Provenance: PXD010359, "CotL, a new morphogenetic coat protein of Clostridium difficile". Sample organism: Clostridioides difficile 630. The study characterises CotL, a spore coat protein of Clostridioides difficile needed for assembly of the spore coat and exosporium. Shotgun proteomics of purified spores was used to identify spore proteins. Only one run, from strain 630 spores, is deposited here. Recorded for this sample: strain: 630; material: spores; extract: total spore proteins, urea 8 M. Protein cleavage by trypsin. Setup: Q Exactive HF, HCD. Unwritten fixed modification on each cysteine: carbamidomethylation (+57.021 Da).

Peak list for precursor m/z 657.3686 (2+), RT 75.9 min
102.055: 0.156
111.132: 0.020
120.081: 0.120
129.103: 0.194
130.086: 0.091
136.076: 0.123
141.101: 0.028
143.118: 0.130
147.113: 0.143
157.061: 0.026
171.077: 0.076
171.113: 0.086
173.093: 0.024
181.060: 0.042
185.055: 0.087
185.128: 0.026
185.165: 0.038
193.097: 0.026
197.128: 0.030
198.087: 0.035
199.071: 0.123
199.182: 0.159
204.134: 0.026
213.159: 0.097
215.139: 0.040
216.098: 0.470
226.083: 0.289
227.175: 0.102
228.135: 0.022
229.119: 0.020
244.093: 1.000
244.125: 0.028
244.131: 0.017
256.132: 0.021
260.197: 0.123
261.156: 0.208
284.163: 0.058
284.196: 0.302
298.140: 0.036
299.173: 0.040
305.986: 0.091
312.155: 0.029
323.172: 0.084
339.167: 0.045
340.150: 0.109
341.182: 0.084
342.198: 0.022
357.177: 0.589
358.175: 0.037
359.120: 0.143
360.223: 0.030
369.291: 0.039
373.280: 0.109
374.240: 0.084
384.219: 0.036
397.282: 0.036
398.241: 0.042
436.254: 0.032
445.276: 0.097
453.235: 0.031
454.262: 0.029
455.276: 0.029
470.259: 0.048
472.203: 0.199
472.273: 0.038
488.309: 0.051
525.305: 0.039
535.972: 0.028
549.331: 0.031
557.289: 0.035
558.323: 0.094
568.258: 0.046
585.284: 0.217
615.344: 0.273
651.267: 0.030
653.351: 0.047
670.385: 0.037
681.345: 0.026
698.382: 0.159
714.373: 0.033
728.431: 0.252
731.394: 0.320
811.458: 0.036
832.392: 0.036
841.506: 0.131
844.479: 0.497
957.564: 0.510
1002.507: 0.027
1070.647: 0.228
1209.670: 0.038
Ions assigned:
102.055: imm E
129.103: y1-18
130.086: y1-17
147.113: y1
199.182: IL-28 internal
216.098: a2
226.083: b2-18
227.175: IL internal
228.135: IN internal
229.119: DL internal
244.093: b2
260.197: y2
339.167: b3-18
340.150: b3-17
357.177: b3
359.120: NED internal
373.280: y3
453.235: b4-17
470.259: b4
472.203: INED internal
488.309: y4
714.373: y6-17
731.394: y6
844.479: y7
957.564: y8
1070.647: y9
Peptide candidates:
- NEILINEDLLK [99%]
PTMs: none; Elemental formula: C58H100N14O20; Monoisotopic mass: 1312.7238 Da; Intensity explained: 57%; Cleavages seen: 8 of 10; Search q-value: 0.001; Source protein: 5-aminoimidazole-4-carboxamide ribonucleotide transformylase (CD630_08410, Q18A34); Residues: 190-200; Measured neutral mass: 1312.723 Da